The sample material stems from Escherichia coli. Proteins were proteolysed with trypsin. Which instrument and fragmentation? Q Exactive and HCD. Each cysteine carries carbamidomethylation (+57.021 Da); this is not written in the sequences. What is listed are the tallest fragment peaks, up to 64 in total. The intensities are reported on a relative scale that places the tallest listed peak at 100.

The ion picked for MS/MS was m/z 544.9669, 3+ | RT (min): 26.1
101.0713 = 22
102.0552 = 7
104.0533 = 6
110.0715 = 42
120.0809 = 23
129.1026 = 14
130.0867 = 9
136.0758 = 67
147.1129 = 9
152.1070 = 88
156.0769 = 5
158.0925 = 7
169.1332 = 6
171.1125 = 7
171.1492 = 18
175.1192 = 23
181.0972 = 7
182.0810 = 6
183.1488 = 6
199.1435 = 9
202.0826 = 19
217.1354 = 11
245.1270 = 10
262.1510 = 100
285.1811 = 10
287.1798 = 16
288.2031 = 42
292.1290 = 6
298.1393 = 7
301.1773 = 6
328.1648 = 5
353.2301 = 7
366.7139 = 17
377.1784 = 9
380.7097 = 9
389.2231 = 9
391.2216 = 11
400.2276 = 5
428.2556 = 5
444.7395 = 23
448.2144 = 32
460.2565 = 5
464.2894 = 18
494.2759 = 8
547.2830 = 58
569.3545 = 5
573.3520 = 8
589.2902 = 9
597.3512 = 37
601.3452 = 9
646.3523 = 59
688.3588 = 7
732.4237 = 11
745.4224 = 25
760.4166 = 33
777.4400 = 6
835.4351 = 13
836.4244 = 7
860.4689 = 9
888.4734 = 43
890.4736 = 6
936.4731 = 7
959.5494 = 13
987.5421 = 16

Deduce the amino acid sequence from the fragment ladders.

Precursor m/z 544.9669, charge 3+, neutral mass 1631.879 Da.

Series: y; read from: C-terminus; start: water plus a proton (19.018):
y1 175.1192: +156.1014 = R
y2 262.1510: +87.0318 = S
y3 377.1784: +115.0274 = D
y4 448.2144: +71.0360 = A
y5 547.2830: +99.0686 = V
y6 646.3523: +99.0693 = V
y7 745.4224: +99.0701 = V
From the final y ion to the whole peptide (MH+): 887.46 = unidentified residues

Starting from a proton (1.007), the b series reads from the N-terminus:
b(n) 353.2301: +352.2228 = unidentified residues
b(n) 597.3512: +244.1211 = a gap that fits F + P, or L/I + M (order open)
b(n) 760.4166: +163.0654 = Y
b(n) 888.4734: +128.0568 = Q
b(n) 987.5421: +99.0687 = V

These singly charged ions give only part of the sequence: <352.2228><244.1211>YQVVVADSR.

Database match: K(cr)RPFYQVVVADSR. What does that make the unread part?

352.2228 = K(cr)R (calculated 352.222)
244.1211 = PF (calculated 244.121)
Whole peptide: calculated 1631.878 Da, measured 1631.879.

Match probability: 99%
Annotation: [(175.1192, "y1"), (262.1510, "y2"), (377.1784, "y3"), (448.2144, "y4"), (547.2830, "y5"), (646.3523, "y6"), (745.4224, "y7"), (353.2301, "b2"), (597.3512, "b4"), (760.4166, "b5"), (380.7097, "b5 2+"), (888.4734, "b6"), (444.7395, "b6 2+"), (987.5421, "b7"), (494.2759, "b7 2+"), (158.0925, "y1-NH3"), (245.1270, "y2-NH3"), (169.1332, "a1"), (569.3545, "a4"), (732.4237, "a5"), (959.5494, "a7"), (171.1125, "int. VA"), (171.1492, "int. VV-CO"), (199.1435, "int. VV"), (292.1290, "int. YQ"), (101.0713, "Imm-Q"), (120.0809, "Imm-F"), (136.0758, "Imm-Y")]